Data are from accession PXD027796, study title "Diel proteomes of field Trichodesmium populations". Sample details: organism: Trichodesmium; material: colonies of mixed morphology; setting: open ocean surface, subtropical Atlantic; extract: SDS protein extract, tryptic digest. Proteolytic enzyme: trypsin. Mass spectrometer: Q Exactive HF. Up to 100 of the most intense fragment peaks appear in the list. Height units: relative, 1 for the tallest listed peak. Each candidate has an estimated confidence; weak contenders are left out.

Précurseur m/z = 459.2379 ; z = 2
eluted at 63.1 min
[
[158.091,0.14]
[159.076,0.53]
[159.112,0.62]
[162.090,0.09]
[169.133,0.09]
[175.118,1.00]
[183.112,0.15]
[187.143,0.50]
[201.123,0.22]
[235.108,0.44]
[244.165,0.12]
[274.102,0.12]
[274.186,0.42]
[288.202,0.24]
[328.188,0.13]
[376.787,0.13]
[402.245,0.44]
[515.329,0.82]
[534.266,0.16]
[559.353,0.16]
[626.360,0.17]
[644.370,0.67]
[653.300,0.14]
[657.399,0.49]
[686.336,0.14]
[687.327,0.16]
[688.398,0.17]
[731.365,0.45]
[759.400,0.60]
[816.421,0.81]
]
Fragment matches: y1+ = 175.118; y2+ = 288.202; y3+ = 402.245; y4+ = 515.329; y5+ = 644.370; y6+ = 759.400; b2+ = 159.076; b3+ = 274.102; y1-NH3+ = 158.091; y5-H2O+ = 626.360
Best hit: SADELNIR, 0.65; TGDELNIR, 0.20
Another sequence also explains some of the peaks.